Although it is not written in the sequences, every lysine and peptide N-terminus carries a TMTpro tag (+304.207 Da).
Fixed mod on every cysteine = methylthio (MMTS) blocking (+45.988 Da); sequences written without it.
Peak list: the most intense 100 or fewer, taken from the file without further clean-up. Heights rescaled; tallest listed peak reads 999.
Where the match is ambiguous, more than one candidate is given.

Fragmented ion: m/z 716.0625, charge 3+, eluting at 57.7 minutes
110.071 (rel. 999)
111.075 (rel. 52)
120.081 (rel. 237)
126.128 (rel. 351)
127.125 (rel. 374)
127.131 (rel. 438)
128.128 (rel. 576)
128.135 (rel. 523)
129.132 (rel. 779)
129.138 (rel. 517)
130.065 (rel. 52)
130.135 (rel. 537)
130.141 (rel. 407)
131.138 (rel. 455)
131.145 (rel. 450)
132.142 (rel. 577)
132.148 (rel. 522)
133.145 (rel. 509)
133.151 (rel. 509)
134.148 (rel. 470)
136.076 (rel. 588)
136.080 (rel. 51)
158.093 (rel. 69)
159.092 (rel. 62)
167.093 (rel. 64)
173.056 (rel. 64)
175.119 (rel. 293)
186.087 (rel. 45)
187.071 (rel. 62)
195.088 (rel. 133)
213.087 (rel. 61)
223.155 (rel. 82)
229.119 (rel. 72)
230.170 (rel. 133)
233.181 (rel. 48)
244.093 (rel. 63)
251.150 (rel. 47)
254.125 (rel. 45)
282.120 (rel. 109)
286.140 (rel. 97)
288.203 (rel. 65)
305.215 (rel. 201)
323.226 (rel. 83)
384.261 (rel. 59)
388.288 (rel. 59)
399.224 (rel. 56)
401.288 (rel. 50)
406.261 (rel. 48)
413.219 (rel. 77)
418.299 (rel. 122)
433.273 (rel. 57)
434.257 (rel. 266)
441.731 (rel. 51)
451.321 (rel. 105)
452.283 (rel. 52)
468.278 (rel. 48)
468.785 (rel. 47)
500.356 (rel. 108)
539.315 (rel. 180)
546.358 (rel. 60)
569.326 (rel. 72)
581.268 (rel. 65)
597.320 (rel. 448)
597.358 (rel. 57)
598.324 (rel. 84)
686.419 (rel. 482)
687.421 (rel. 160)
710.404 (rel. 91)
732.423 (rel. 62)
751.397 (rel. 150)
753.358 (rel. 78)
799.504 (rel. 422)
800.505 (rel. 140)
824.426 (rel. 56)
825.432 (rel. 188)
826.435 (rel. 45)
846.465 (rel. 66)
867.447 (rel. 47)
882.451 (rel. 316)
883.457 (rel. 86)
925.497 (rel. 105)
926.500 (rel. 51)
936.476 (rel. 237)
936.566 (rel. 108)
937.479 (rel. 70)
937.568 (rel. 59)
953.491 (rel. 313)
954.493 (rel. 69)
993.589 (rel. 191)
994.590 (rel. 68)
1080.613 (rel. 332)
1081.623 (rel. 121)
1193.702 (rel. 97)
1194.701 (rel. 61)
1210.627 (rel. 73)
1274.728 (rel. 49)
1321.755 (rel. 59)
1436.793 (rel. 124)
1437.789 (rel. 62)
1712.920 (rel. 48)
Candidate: EYIDGALSGHLGEVLIR (near certain, 99%)
Molecular formula: C90[13C]7H157N23[15N]2O29
Calculated monoisotopic mass: 2145.1755 Da
Explained intensity: 86%
Bond coverage: 15 of 16
From protein: Small nuclear ribonucleoprotein F (SNRPF, P62306)
Organism: Homo sapiens
Observed mass: 2145.166 Da
Termini: one end was not made by the enzyme
Peak labels: 110.071 is imm. H; 129.132 is reporter; 136.076 is imm. Y; 132.142 is reporter; 128.128 is reporter; 130.135 is reporter; 128.135 is reporter; 132.148 is reporter; 129.138 is reporter; 133.145 is reporter; 133.151 is reporter; 686.419 is y6; 134.148 is reporter; 131.138 is reporter; 131.145 is reporter; 597.320 is b2; 127.131 is reporter; 799.504 is y7; 130.141 is reporter; 127.125 is reporter; 126.128 is reporter; 1080.613 is y10; 882.451 is b5; 953.491 is b6; 175.119 is y1; 434.257 is b1; 305.215 is tag ion; 993.589 is y9; 825.432 is b4; 687.421 is y6 iso1; 800.505 is y7 iso1; 195.088 is internal GH; 1436.793 is y14; 1081.623 is y10 iso1; 282.120 is internal SGH; 500.356 is y4; 936.566 is y8; 925.497 is a6; 286.140 is internal IDG; 1193.702 is y11; 710.404 is b3; 883.457 is b5 iso1; 598.324 is b2 iso1; 223.155 is internal HL-CO; 1210.627 is b9; 229.119 is internal ID; 569.326 is a2; 954.493 is b6 iso1; 158.093 is y1-NH3; 994.590 is y9 iso1; 288.203 is y2; 167.093 is internal GH-CO; 173.056 is internal DG; 244.093 is internal DGA; 1437.789 is y14 iso1; 187.071 is internal GE; 1194.701 is y11 iso1; 937.568 is y8 iso1; 1321.755 is y13; 384.261 is y3-NH3; 597.358 is y11++; 399.224 is internal LGEV; 111.075 is imm. H iso1; 926.500 is a6 iso1; 401.288 is y3; 406.261 is a1; 1712.920 is y16; 251.150 is internal HL; 826.435 is b4 iso1

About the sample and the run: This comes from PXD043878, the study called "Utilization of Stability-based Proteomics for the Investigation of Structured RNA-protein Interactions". The sample is from Homo sapiens. Enzymatic digestion was performed using trypsin. Fragmentation: HCD; instrument: Orbitrap Exploris 480.